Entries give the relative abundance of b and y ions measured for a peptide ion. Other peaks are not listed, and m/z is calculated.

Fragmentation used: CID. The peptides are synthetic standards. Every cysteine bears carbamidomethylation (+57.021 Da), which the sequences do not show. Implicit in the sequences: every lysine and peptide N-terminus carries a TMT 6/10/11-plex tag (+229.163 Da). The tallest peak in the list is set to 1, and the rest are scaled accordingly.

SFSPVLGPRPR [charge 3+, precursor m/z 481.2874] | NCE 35
  175.119:0.090 (y1)
  263.166:0.100 (y4^2)
  272.172:0.190 (y2)
  291.677:0.170 (y5^2)
  317.202:0.100 (b1)
  348.219:0.300 (y6^2)
  397.753:0.020 (y7^2)
  446.280:0.140 (y8^2)
  464.271:0.090 (b2)
  489.796:0.050 (y9^2)
  525.326:0.220 (y4)
  551.303:0.990 (b3)
  563.330:0.290 (y10^2)
  582.347:0.430 (y5)
  585.845:0.250 (b9^2)
  634.372:0.390 (b10^2)
  648.355:0.010 (b4)
  695.431:0.280 (y6)
  747.424:1.000 (b5)
  794.500:0.020 (y7)
  860.508:0.120 (b6)
  891.552:0.020 (y8)
  917.529:0.070 (b7)

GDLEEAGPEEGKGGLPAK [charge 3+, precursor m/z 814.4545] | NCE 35
  287.192:0.030 (b1)
  376.276:0.239 (y1)
  402.219:0.418 (b2)
  447.313:0.045 (y2)
  515.303:0.090 (b3)
  544.366:0.880 (y3)
  564.879:0.060 (y7^2)
  593.390:0.821 (y8^2)
  644.345:0.284 (b4)
  657.450:0.388 (y4)
  714.471:0.119 (y5)
  722.432:0.015 (y10^2)
  770.959:0.224 (y11^2)
  771.493:0.492 (y6)
  773.388:0.418 (b5)
  799.469:0.299 (y12^2)
  834.988:0.522 (y13^2)
  835.935:0.492 (b12^2)
  844.425:0.224 (b6)
  864.446:0.149 (b13^2)
  892.957:0.433 (b14^2)
  899.509:0.209 (y14^2)
  901.446:0.239 (b7)
  949.499:1.000 (b15^2)
  964.030:0.164 (y15^2)
  998.025:0.030 (b16^2)
  998.499:0.045 (b8)
  1020.573:0.791 (y16^2)
  1033.544:0.194 (b17^2)
  1078.086:0.045 (y17^2)
  1127.542:0.179 (b9)
  1128.750:0.104 (y7)
  1185.772:0.075 (y8)
  1256.584:0.239 (b10)
  1313.606:0.015 (b11)
  1314.815:0.045 (y9)
  1443.857:0.015 (y10)
  1597.931:0.015 (y12)
  1668.969:0.015 (y13)
  1897.991:0.030 (b15)

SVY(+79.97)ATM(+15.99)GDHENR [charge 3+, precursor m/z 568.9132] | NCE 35
  175.119:0.090 (y1)
  278.135:0.640 (y4^2)
  289.162:0.730 (y2)
  317.202:0.060 (b1)
  335.649:0.090 (y5^2)
  364.160:0.530 (y6^2)
  416.271:0.330 (b2)
  418.204:0.440 (y3)
  437.677:0.590 (y7^2)
  488.201:0.220 (y8^2)
  523.720:0.140 (y9^2)
  555.263:0.480 (y4)
  644.268:0.250 (b9^2)
  645.234:0.070 (y10^2)
  659.300:0.310 (b3)
  670.290:0.170 (y5)
  694.769:0.130 (y11^2)
  708.789:1.000 (b10^2)
  727.312:0.840 (y6)
  730.337:0.440 (b4)
  765.810:0.260 (b11^2)
  831.385:0.350 (b5)
  874.347:0.130 (y7)
  975.395:0.020 (y8)
  978.421:0.120 (b6)
  1035.442:0.020 (b7)
  1150.469:0.110 (b8)

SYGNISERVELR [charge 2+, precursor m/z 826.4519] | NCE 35
  288.203:0.500 (y2)
  317.202:0.056 (b1)
  417.246:0.056 (y3)
  480.266:0.056 (b2)
  516.314:0.167 (y4)
  537.287:0.056 (b3)
  568.799:0.083 (b8^2)
  618.333:0.056 (b9^2)
  651.330:0.194 (b4)
  668.354:0.139 (y11^2)
  672.415:0.278 (y5)
  682.854:0.333 (b10^2)
  739.396:0.417 (b11^2)
  764.414:0.167 (b5)
  801.458:0.056 (y6)
  851.446:0.083 (b6)
  888.490:0.056 (y7)
  980.489:0.389 (b7)
  1001.574:0.028 (y8)
  1115.617:0.028 (y9)
  1136.590:0.083 (b8)
  1172.638:0.028 (y10)
  1235.658:0.056 (b9)
  1335.702:0.028 (y11)
  1364.701:1.000 (b10)
  1477.785:0.222 (b11)

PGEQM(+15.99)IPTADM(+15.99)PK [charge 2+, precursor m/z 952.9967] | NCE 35
  376.276:0.250 (y1)
  473.328:0.250 (y2)
  513.287:0.125 (b3)
  620.364:0.750 (y3)
  788.381:0.125 (b5)
  901.465:0.500 (b6)
  1004.528:0.500 (y7)
  1285.630:1.000 (b10)

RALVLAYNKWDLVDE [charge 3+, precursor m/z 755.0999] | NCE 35
  263.087:0.054 (y2)
  335.234:0.027 (b4^2)
  391.776:0.081 (b5^2)
  427.295:0.162 (b6^2)
  508.826:0.135 (b7^2)
  565.848:0.135 (b8^2)
  669.461:0.054 (b4)
  744.477:0.162 (b9^2)
  782.545:0.054 (b5)
  837.516:0.270 (b10^2)
  853.582:0.081 (b6)
  895.030:1.000 (b11^2)
  951.572:0.730 (b12^2)
  1001.106:0.486 (b13^2)
  1016.645:0.027 (b7)
  1058.620:0.162 (b14^2)
  1133.604:0.027 (y7)
  1247.647:0.027 (y8)

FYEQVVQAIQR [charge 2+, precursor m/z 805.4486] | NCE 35
  303.178:0.050 (y2)
  377.239:0.480 (b1)
  416.262:0.080 (y3)
  487.299:0.200 (y4)
  540.302:0.320 (b2)
  615.357:0.320 (y5)
  617.333:0.010 (y10^2)
  669.345:0.780 (b3)
  714.426:0.520 (y6)
  797.403:0.620 (b4)
  813.494:0.240 (y7)
  896.472:0.830 (b5)
  941.553:0.760 (y8)
  995.540:0.560 (b6)
  1070.595:0.610 (y9)
  1123.599:0.430 (b7)
  1194.636:0.350 (b8)
  1233.659:1.000 (y10)
  1307.720:0.280 (b9)
  1435.778:0.240 (b10)

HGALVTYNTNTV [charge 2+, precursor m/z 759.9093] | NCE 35
  333.177:0.010 (y3)
  367.229:0.050 (b1)
  404.748:0.020 (b6^2)
  424.251:0.010 (b2)
  434.225:0.020 (y4)
  486.279:0.020 (b7^2)
  495.288:0.070 (b3)
  543.301:0.160 (b8^2)
  548.267:0.050 (y5)
  593.825:0.340 (b9^2)
  608.372:0.150 (b4)
  650.846:0.460 (b10^2)
  701.370:1.000 (b11^2)
  707.440:0.570 (b5)
  711.331:0.100 (y6)
  808.488:0.220 (b6)
  812.378:0.080 (y7)
  911.447:0.030 (y8)
  971.551:0.240 (b7)
  1024.531:0.010 (y9)
  1085.594:0.200 (b8)
  1152.589:0.020 (y11)
  1186.642:0.110 (b9)
  1300.685:0.020 (b10)

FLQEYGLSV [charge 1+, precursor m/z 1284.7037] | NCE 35
  377.239:0.030 (b1)
  490.323:0.090 (b2)
  618.381:0.190 (b3)
  747.424:0.460 (b4)
  908.472:0.020 (y8)
  910.487:0.450 (b5)
  967.509:0.520 (b6)
  1080.593:1.000 (b7)
  1167.625:0.570 (b8)